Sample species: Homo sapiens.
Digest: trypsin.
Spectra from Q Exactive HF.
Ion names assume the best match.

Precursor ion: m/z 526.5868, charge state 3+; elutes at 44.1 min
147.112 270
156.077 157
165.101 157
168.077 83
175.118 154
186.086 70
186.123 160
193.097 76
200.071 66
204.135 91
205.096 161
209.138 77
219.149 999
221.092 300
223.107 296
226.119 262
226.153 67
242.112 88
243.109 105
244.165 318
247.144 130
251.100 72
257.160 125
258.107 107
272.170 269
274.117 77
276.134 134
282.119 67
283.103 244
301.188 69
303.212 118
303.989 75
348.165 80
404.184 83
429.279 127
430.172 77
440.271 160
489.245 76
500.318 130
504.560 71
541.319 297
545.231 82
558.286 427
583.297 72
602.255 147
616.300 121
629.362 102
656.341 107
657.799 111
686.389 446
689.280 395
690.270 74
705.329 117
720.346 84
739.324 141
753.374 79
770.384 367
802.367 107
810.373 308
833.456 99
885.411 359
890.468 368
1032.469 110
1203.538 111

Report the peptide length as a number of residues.
The peptide is 13 residues long.

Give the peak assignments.
147.11 y1 +K
303.21 y2 +R
440.27 y3 +H
541.32 y4 +T
656.34 y5 +D
770.38 y6 +N
885.41 y7 +D
1032.47 y8 +F
1203.54 y10 +GN
247.14 b2 +VF
657.80 y11-NH3^2+
219.15 a2

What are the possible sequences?
VFQGNFDNDTHRK
ID confidence: confident
Close rivals: none

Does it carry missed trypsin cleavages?
1, on the C-terminal side of R12.